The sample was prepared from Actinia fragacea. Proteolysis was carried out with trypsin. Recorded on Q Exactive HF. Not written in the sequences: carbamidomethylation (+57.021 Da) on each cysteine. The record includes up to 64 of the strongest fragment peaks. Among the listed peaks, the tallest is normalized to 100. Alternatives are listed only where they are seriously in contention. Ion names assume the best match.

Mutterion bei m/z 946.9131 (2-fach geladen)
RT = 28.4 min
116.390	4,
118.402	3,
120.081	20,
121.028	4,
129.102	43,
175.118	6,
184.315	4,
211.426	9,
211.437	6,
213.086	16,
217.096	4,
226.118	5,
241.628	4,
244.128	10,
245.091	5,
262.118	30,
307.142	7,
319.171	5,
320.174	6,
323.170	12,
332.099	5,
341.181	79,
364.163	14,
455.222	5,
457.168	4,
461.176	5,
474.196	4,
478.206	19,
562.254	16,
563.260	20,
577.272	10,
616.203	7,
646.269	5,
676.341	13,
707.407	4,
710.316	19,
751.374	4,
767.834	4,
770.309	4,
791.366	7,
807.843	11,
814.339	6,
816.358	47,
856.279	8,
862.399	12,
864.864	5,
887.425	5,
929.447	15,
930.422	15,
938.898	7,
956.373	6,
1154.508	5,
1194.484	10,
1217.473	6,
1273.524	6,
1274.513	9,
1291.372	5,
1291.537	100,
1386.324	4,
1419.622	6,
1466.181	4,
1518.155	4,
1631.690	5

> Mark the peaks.
y12+ at 1291.537, PDK internal at 341.181, y15++ at 816.358, y1-H2O+ at 129.102, b2+ at 262.118, immonium F at 120.081, y4+ at 478.206, y13++ at 710.316, PD internal at 213.086, y3+ at 364.163, y6+ at 676.341, y8+ at 862.399, y15-NH3++ at 807.843, DK internal at 244.128, y11+ at 1194.484, y5+ at 577.272, y12-NH3+ at 1274.513, y7+ at 791.366, PGCDAD internal at 616.203, y2+ at 307.142, y13+ at 1419.622, b11+ at 1217.473, y12-H2O+ at 1273.524, b2-NH3+ at 245.091, y12++ at 646.269, NPDK internal at 455.222, y4-NH3+ at 461.176, NGC internal at 332.099, y15+ at 1631.690, b4+ at 474.196, y14++ at 767.834, b4-NH3+ at 457.168

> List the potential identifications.
FNPDKPGCDADVVNGCK (firm)

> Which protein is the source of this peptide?
Uncharacterized protein LOC116295164 (LOC116295164, A0A6P8I1K6, Actinia tenebrosa), residues 68 to 84.

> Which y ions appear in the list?
y2, y3, y4, y5, y6, y7, y8, y11, y12, y13, y14 and y15.